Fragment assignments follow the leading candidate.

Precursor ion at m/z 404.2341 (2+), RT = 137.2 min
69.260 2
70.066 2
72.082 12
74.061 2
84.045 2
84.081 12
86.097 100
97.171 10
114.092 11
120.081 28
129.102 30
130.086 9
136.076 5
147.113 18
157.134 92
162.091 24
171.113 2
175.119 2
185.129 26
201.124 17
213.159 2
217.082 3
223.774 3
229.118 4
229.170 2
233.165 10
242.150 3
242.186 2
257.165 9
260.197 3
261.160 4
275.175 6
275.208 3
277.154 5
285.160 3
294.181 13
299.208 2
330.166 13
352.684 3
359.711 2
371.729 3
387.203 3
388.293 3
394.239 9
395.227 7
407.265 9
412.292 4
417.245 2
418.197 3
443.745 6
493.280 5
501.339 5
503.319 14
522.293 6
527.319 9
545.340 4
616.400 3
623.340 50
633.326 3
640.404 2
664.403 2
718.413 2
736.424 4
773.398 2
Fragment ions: 147.113 y1 +K, 294.181 y2 +F, 407.265 y3 +L, 522.293 y4 +D, 623.340 y5 +T, 736.424 y6 +L, 185.129 b2 +AL, 129.102 y1-H2O, 130.086 y1-NH3, 277.154 y2-NH3, 718.413 y6-H2O, 359.711 y6-H2O++, 157.134 a2, 395.227 parent-H2O++, 201.124 int(DL-CO), 217.082 int(TD), 229.118 int(DL), 233.165 int(LF-CO), 261.160 int(LF), 330.166 int(LTD), 74.061 Imm-T, 84.081 Imm-K-NH3, 86.097 Imm-L/I, 120.081 Imm-F
Best hit: ALTDLFK
Assignment confidence: very strong
Other possibilities: none
Calculated monoisotopic mass: 806.4538 Da
Intensity explained: 70%
Cleavages seen: 6 of 6
Source protein: Midasin (Dmel\CG13185, A8DYB0)
Order taken from the database: none

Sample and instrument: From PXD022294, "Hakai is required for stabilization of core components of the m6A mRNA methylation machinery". The sample was sourced from Drosophila melanogaster. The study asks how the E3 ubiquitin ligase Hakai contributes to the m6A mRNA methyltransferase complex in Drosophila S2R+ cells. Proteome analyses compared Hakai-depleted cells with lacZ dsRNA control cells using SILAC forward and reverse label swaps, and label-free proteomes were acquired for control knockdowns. Sample conditions: strain: S2R+; material: cells; genotype: control knockdown (lacZ dsRNA). Cleavage enzyme: trypsin. Spectra from Q Exactive Plus, fragmentation method HCD.